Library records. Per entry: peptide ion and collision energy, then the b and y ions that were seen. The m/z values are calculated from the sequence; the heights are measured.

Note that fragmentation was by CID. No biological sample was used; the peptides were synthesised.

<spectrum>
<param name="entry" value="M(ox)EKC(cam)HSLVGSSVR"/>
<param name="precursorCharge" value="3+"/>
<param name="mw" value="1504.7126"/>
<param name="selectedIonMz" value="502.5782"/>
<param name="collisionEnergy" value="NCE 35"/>
<m_z>175.119 181.113 203.094 224.629 253.140 274.187 277.085 283.109 302.674 351.639 359.216 361.219 395.155 402.732 405.180 448.251 451.697 471.262 505.273 529.742 551.277 565.211 573.258 604.341 615.325 666.308 702.270 717.425 789.302 804.457 902.386 941.516</m_z>
<int>10 1 1 1 1 4 5 1 2 15 3 5 44 5 2 13 66 25 5 7 7 4 5 100 20 2 11 26 4 13 2 1</int>
<assignment>"y1" "y3++" "b3++" "y4++" "y5++" "y2" "b2" "b4++" "y6++" "b5++" "y7++" "y3" "b6++" "y8++" "b3" "y4" "b7++" "y9++" "y5" "b9++" "y10++" "b4" "b10++" "y6" "y11++" "b12++" "b5" "y7" "b6" "y8" "b7" "y9"</assignment>
</spectrum>

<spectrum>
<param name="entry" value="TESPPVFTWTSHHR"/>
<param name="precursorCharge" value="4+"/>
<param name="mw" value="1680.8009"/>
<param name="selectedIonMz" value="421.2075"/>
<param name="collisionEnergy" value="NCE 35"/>
<m_z>175.119 179.428 213.110 225.122 231.098 268.638 275.137 308.819 312.178 318.130 319.162 357.842 390.865 415.182 455.567 462.725 484.577 503.237 512.235 527.592 536.260 536.269 585.794 611.304 634.320 637.316 685.822 726.363 754.352 758.372 823.396 859.420</m_z>
<int>2 1 1 1 12 1 1 9 1 1 3 34 1 5 1 21 27 2 28 21 100 100 6 15 2 1 1 1 1 2 1 1</int>
<assignment>"y1" "y4+++" "y5+++" "y3++" "b2" "y4++" "y6+++" "y7+++" "y2" "b3" "y5++" "y8+++" "y9+++" "b4" "y11+++" "y7++" "y12+++" "b13+++" "b5" "y13+++" "y8++" "y4" "y9++" "b6" "y10++" "y5" "b12++" "y12++" "b13++" "b7" "y6" "b8"</assignment>
</spectrum>

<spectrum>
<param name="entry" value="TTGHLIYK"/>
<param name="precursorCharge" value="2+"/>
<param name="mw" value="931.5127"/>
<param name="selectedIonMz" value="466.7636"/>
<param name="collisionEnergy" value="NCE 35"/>
<m_z>147.113 199.095 203.103 260.124 310.176 312.179 337.205 365.716 393.711 397.183 416.240 423.260 510.267 536.344 623.351 673.403 730.425 786.414 831.472</m_z>
<int>8 2 18 1 24 1 9 60 1 6 47 12 8 13 20 21 100 23 5</int>
<assignment>"y1" "b4++" "b2" "b3" "y2" "b6++" "y5++" "y6++" "b7++" "b4" "y7++" "y3" "b5" "y4" "b6" "y5" "y6" "b7" "y7"</assignment>
</spectrum>

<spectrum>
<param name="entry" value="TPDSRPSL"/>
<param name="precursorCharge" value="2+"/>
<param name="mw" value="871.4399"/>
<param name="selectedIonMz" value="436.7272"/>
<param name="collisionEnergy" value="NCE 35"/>
<m_z>132.102 199.108 219.134 279.138 280.164 314.135 316.187 327.664 337.677 371.180 386.203 401.167 472.288 557.268 559.320 654.321 674.347 741.353 771.400</m_z>
<int>1 8 1 1 1 4 6 1 1 4 100 1 3 5 13 1 31 1 5</int>
<assignment>"y1" "b2" "y2" "b5++" "y5++" "b3" "y3" "b6++" "y6++" "b7++" "y7++" "b4" "y4" "b5" "y5" "b6" "y6" "b7" "y7"</assignment>
</spectrum>

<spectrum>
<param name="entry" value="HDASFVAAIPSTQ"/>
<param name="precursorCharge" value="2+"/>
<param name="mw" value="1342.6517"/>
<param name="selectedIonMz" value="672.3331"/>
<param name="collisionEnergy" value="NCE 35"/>
<m_z>248.124 253.093 324.130 335.156 400.190 411.162 432.209 456.732 505.259 545.293 558.231 599.299 616.330 657.299 687.367 728.336 786.436 799.373 912.457 933.504 1009.510 1020.536 1091.573 1096.542 1197.590</m_z>
<int>2 1 1 1 1 1 86 1 1 15 1 4 3 4 3 3 1 17 100 1 1 1 1 1 4</int>
<assignment>"y2" "b2" "b3" "y3" "b8++" "b4" "y4" "b9++" "b10++" "y5" "b5" "b12++" "y6" "b6" "y7" "b7" "y8" "b8" "b9" "y9" "b10" "y10" "y11" "b11" "b12"</assignment>
</spectrum>

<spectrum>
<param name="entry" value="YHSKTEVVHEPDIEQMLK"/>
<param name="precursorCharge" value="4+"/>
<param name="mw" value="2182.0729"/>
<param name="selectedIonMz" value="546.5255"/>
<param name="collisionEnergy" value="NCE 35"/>
<m_z>206.440 249.454 260.152 260.197 282.477 301.130 309.156 361.186 373.677 381.215 388.162 391.237 404.200 436.551 446.896 474.893 479.918 487.255 512.588 516.257 519.296 541.275 555.602 598.288 605.796 617.304 620.306 628.324 641.968 648.339 654.323 669.840 674.010 679.663 719.374 746.347 761.423 768.378 783.895 832.899 834.419 845.415 876.450 896.929 898.467 944.484 962.449 973.502 1010.512 1081.542 1102.545 1210.585 1239.604</m_z>
<int>1 3 6 6 1 44 2 7 6 6 8 12 31 13 5 56 10 100 11 15 49 13 8 15 72 4 6 85 10 33 17 7 30 5 23 10 20 23 7 9 14 2 9 16 3 3 12 26 1 1 1 1 1</int>
<assignment>"b5+++" "b6+++" "y4++" "y2" "b7+++" "b2" "b5++" "b9+++" "b6++" "y6++" "b3" "y3" "b10+++" "b11+++" "y11+++" "b12+++" "y12+++" "y8++" "b13+++" "b4" "y4" "b9++" "b14+++" "b15+++" "b10++" "b5" "y10++" "y16+++" "b16+++" "y5" "b11++" "y11++" "y17+++" "b17+++" "y12++" "b6" "y6" "b13++" "y13++" "b14++" "y14++" "b7" "y7" "b15++" "y15++" "b8" "b16++" "y8" "y17++" "b9" "y9" "b10" "y10"</assignment>
</spectrum>

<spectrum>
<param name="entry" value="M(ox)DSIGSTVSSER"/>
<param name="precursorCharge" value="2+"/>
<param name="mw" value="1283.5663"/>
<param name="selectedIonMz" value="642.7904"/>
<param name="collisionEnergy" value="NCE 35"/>
<m_z>263.070 304.162 350.102 383.190 391.194 463.186 468.243 478.226 511.759 520.207 569.273 577.294 607.239 678.342 708.287 765.374 807.355 822.395 894.387 935.479 981.419 1022.511 1110.462 1137.538</m_z>
<int>22 2 10 1 9 9 1 33 1 5 1 12 5 16 2 17 7 100 3 24 1 15 2 1</int>
<assignment>"b2" "y2" "b3" "y7++" "y3" "b4" "y9++" "y4" "y10++" "b5" "y11++" "y5" "b6" "y6" "b7" "y7" "b8" "y8" "b9" "y9" "b10" "y10" "b11" "y11"</assignment>
</spectrum>

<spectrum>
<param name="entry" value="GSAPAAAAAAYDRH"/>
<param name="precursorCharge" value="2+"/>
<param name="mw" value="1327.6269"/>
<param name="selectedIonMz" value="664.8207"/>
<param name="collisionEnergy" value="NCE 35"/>
<m_z>216.098 312.178 313.151 384.188 402.193 427.205 455.225 473.230 526.262 557.275 587.286 590.268 592.794 597.299 636.310 661.305 668.336 732.342 739.373 803.379 874.417 902.437 945.454 1016.491 1017.464 1113.544 1173.565 1184.581</m_z>
<int>1 8 2 1 1 6 3 3 4 100 1 17 22 4 1 1 1 27 3 29 25 1 10 4 6 6 10 1</int>
<assignment>"b3" "y2" "b4" "b5" "y7++" "y3" "b6" "y9++" "b7" "y11++" "b13++" "y4" "y12++" "b8" "y13++" "y5" "b9" "y6" "b10" "y7" "y8" "b11" "y9" "y10" "b12" "y11" "b13" "y12"</assignment>
</spectrum>

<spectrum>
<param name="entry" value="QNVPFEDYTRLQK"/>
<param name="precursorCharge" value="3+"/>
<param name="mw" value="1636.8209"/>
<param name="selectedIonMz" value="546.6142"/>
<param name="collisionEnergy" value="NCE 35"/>
<m_z>243.109 275.171 323.206 342.177 388.255 404.737 462.251 526.772 544.357 586.298 600.306 645.404 648.833 698.367 715.341 746.365 755.388 808.468 830.368 923.495 1052.537</m_z>
<int>1 1 1 2 1 5 3 2 1 1 3 1 100 11 1 1 2 1 1 1 1</int>
<assignment>"b2" "y2" "y5++" "b3" "y3" "y6++" "y7++" "y8++" "y4" "b5" "y9++" "y5" "y10++" "y11++" "b6" "b12++" "y12++" "y6" "b7" "y7" "y8"</assignment>
</spectrum>

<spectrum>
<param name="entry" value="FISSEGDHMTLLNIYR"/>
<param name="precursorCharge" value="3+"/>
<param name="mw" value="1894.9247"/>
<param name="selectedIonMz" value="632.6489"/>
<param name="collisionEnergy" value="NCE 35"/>
<m_z>226.137 261.160 283.158 338.182 348.192 396.242 435.224 437.190 451.266 502.711 512.286 553.235 564.266 565.309 580.816 609.777 621.288 638.329 666.319 666.840 678.393 723.340 731.361 736.315 791.477 818.393 861.414 873.374 874.935 892.525 1004.414 1023.566 1105.462 1160.625 1218.546 1332.673 1445.673</m_z>
<int>1 7 1 1 1 1 1 1 2 1 1 1 1 5 2 2 2 1 4 4 3 1 3 1 2 100 1 1 3 1 1 1 1 1 1 1 1</int>
<assignment>"y3++" "b2" "y4++" "y2" "b3" "y6++" "b4" "b8++" "y3" "b9++" "y8++" "b10++" "b5" "y4" "y9++" "b11++" "b6" "y10++" "b12++" "y11++" "y5" "b13++" "y12++" "b7" "y6" "y14++" "b15++" "b8" "y15++" "y7" "b9" "y8" "b10" "y9" "b11" "y11" "b13"</assignment>
</spectrum>

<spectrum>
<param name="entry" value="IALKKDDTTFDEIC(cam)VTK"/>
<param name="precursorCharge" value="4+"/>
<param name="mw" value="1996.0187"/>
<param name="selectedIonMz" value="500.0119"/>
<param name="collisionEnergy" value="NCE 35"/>
<m_z>147.113 174.118 185.128 223.815 248.160 254.133 262.157 295.840 298.213 310.675 329.522 335.218 347.229 375.197 378.545 392.732 416.887 426.307 432.710 459.901 493.779 507.260 550.940 554.402 556.768 567.278 567.314 607.292 620.344 624.827 628.652 664.806 689.348 722.319 745.891 749.386 784.456 786.367 825.906 864.413 885.504</m_z>
<int>1 1 2 1 4 8 1 1 1 7 1 1 8 1 1 1 9 1 2 24 1 39 5 1 1 5 5 1 10 11 2 2 100 1 11 2 1 1 2 1 1</int>
<assignment>"y1" "y3++" "b2" "b6+++" "y2" "y4++" "b7+++" "b8+++" "b3" "y5++" "b9+++" "b6++" "y3" "y6++" "b10+++" "b7++" "b11+++" "b4" "y7++" "b12+++" "b9++" "y4" "b14+++" "b5" "y9++" "y14+++" "b10++" "y10++" "y5" "b11++" "y16+++" "y11++" "b12++" "y12++" "b13++" "y6" "b7" "y13++" "b14++" "y7" "b8"</assignment>
</spectrum>

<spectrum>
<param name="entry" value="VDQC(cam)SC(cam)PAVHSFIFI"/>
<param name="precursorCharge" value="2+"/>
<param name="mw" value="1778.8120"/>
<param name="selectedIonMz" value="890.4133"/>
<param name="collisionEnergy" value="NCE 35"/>
<m_z>279.170 343.161 392.254 467.263 503.192 515.790 539.323 590.224 621.255 626.355 639.321 694.790 719.336 750.255 751.332 763.414 783.366 824.866 840.879 847.307 862.482 918.344 933.519 1017.413 1030.572 1154.472 1190.603 1241.504 1277.635 1388.572 1437.665 1501.656 1680.751</m_z>
<int>12 2 5 1 3 1 1 3 2 1 1 31 1 16 100 31 16 100 4 2 8 4 2 24 40 5 13 5 10 28 4 65 1</int>
<assignment>"y2" "b3" "y3" "y8++" "b4" "y9++" "y4" "b5" "b11++" "y5" "y11++" "b12++" "y12++" "b6" "b13++" "y6" "y13++" "b14++" "y14++" "b7" "y7" "b8" "y8" "b9" "y9" "b10" "y10" "b11" "y11" "b12" "y12" "b13" "y14"</assignment>
</spectrum>

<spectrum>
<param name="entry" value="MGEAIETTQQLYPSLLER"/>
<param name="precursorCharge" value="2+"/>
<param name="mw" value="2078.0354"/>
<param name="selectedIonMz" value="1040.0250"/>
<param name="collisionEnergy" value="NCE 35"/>
<m_z>389.149 417.246 502.233 530.330 617.362 623.843 631.276 714.414 724.891 732.323 789.412 833.371 845.954 877.478 881.473 961.430 974.505 990.562 1089.488 1118.620 1202.572 1246.679 1347.727 1365.635 1448.774 1462.688 1549.720 1577.817 1662.804 1690.901 1890.981</m_z>
<int>3 3 1 1 3 4 1 100 2 2 1 2 1 40 1 7 4 9 5 10 17 5 18 40 7 2 2 8 3 1 1</int>
<assignment>"b4" "y3" "b5" "y4" "y5" "y10++" "b6" "y6" "y12++" "b7" "y13++" "b8" "y14++" "y7" "y15++" "b9" "y17++" "y8" "b10" "y9" "b11" "y10" "y11" "b12" "y12" "b13" "b14" "y13" "b15" "y14" "y16"</assignment>
</spectrum>

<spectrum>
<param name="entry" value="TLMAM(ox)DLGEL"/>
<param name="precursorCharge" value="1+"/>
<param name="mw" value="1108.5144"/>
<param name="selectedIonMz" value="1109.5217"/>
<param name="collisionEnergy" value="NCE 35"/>
<m_z>346.180 431.250 546.277 564.252 679.279 693.312 764.349 792.363 849.384 895.390 978.427 1008.474</m_z>
<int>1 3 8 3 17 11 27 30 16 12 100 1</int>
<assignment>"b3" "y4" "y5" "b5" "b6" "y6" "y7" "b7" "b8" "y8" "b9" "y9"</assignment>
</spectrum>